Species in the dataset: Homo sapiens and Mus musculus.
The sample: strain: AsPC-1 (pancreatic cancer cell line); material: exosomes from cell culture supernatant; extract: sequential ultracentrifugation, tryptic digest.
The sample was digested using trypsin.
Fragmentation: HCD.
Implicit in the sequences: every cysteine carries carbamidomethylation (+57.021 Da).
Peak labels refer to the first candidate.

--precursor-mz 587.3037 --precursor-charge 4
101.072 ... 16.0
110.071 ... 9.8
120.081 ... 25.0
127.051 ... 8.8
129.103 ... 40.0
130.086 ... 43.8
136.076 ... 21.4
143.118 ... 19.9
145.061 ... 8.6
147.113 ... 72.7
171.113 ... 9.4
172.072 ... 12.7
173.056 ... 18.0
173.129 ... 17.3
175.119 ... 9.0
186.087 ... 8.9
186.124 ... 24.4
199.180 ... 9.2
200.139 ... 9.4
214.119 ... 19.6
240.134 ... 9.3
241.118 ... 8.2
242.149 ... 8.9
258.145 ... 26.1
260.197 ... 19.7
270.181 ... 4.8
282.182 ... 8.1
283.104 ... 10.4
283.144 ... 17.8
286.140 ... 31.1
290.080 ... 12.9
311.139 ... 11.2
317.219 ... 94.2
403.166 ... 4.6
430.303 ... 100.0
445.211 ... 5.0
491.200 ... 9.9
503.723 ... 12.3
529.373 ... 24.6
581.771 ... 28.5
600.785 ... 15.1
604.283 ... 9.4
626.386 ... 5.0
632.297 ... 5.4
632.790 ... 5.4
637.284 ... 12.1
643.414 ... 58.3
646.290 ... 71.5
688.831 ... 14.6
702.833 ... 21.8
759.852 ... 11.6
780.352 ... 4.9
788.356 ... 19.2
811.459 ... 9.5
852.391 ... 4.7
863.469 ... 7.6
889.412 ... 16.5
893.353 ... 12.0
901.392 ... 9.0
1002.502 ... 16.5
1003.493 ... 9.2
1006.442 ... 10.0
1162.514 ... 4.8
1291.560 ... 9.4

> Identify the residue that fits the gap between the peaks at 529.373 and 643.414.
Subtraction gives 114.041, which matches the residue mass of asparagine (N) (114.043).

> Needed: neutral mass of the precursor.
Computed: 2345.186 Da. Method: (m/z − 1.00728) × 4.

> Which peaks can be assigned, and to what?
- y1, 147.11
- y2, 260.20
- y3, 317.22
- y4, 430.30
- y5, 529.37
- y6, 643.41
- b2, 173.06
- b3, 286.14
- b8, 889.41
- b8 2+, 445.21
- b9, 1002.50
- b10 2+, 581.77
- b11 2+, 646.29
- b12 2+, 702.83
- b13 2+, 759.85
- b14 2+, 788.36
- b15 2+, 852.39
- y1-H2O, 129.10
- y1-NH3, 130.09
- y6-NH3, 626.39
- y8-NH3, 811.46
- b11-H2O 2+, 637.28
- a2, 145.06
- a3, 258.15
- int(GL-CO), 143.12
- int(GL), 171.11
- int(NG), 172.07
- int(GQ), 186.09
- int(NV-CO), 186.12
- int(NV), 214.12
- int(VIG), 270.18
- int(CE), 290.08
- int(ICE), 403.17
- int(TDHH), 491.20
- imm Q, 101.07
- imm H, 110.07

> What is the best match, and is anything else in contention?
N[+0.9840]GLLTDHHICEINGQNVIGLK
Reliability: firm

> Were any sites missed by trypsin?
Missed sites: 0.

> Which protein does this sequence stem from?
Syntenin-1 (Sdcbp, O08992, Mus musculus), residues 231 to 251.

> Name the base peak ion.
That peak, m/z 430.303, is y4: the last 4 residues (IGLK), charge 1+.